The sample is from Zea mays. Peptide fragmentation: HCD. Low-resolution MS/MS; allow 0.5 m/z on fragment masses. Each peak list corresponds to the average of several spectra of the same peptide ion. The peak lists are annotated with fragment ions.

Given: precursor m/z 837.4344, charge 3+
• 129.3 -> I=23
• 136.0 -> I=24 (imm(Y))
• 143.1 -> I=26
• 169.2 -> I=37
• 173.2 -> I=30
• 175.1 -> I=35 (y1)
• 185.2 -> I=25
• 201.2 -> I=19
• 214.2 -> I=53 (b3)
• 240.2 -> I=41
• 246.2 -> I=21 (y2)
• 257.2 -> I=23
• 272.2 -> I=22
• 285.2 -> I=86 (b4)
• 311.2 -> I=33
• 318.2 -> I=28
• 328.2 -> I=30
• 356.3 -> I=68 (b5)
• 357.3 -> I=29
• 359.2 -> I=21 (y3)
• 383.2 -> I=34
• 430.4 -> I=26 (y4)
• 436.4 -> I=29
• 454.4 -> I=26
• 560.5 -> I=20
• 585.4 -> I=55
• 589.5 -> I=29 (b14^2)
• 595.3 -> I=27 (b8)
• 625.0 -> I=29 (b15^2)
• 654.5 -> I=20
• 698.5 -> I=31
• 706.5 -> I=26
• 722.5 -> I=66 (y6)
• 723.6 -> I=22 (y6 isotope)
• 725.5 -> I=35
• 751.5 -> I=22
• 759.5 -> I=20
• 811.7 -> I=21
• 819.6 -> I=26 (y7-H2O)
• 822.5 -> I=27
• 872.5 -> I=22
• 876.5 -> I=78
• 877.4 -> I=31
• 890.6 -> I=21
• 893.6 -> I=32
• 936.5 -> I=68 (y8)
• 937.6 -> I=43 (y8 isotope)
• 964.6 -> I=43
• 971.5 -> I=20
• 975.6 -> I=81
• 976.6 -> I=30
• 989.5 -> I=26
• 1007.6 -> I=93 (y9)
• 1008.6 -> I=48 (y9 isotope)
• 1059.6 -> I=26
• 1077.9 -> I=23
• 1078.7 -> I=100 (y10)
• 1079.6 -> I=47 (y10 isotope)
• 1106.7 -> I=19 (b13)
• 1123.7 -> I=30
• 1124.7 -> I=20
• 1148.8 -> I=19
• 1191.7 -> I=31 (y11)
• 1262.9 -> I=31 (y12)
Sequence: AAAAAPAAPVADEAAALAAVDYEALAR - 99%
Chemical formula: C110H176N30O37; Calculated mass: 2509.2813 Da; Explained intensity: 45%; Cleavages seen: 16 of 26; Residues the ladder does not order: P6-A8, P9-E13, V20-D21, Y22-E23